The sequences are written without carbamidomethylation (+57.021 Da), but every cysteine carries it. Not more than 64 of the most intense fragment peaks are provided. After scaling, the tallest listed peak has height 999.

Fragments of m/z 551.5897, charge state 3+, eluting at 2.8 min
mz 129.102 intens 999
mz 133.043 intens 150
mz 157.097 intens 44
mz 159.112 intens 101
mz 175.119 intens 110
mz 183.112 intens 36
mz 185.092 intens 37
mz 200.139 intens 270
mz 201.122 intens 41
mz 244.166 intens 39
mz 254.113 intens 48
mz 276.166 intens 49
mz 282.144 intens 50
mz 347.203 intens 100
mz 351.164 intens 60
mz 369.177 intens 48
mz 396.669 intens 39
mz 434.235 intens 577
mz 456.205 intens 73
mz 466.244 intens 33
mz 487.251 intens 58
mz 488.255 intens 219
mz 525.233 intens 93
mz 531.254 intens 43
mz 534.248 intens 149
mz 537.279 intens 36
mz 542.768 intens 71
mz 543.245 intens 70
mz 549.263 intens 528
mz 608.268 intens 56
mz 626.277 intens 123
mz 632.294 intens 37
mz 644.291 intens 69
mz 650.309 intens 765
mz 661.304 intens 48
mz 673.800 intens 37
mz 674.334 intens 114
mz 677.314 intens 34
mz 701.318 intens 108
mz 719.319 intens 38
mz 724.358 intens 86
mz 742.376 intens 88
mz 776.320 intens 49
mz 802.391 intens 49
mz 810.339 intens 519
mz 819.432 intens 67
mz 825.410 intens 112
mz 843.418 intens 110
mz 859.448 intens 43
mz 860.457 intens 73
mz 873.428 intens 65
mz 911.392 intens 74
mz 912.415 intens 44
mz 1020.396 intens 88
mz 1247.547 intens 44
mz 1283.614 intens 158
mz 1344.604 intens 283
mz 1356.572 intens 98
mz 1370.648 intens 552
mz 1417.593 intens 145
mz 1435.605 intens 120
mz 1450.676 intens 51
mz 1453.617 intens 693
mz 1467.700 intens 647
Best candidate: AKPPSSSSTCTDSATR
Probability correct: 0.99
Mods: only the fixed ones; Chemical formula: C64H109N21O28S; Error: +0.1 ppm; Cleavages seen: 10 of 15; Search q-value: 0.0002; Precursor neutral mass: 1651.747 Da
Labelled peaks: 175.119 y1, 276.166 y2, 347.203 y3, 434.235 y4, 549.263 y5, 650.309 y6, 810.339 y7, 911.392 y8, 1356.572 y13, 1453.617 y14, 200.139 b2, 742.376 b8, 843.418 b9, 531.254 y5-18, 632.294 y6-18, 396.669 y7-18^2, 1435.605 y14-18, 183.112 b2-17, 724.358 b8-18, 825.410 b9-18, 157.097 PS-28 internal, 185.092 PS internal, 282.144 PPS internal, 369.177 PPSS internal, 456.205 PPSSS internal, 133.043 immonium C(cam)

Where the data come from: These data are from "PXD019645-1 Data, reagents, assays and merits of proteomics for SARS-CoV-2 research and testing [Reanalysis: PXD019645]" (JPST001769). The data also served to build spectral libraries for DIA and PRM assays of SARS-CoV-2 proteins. Proteins were subjected to digestion with trypsin. The instrument used was Orbitrap Fusion Lumos.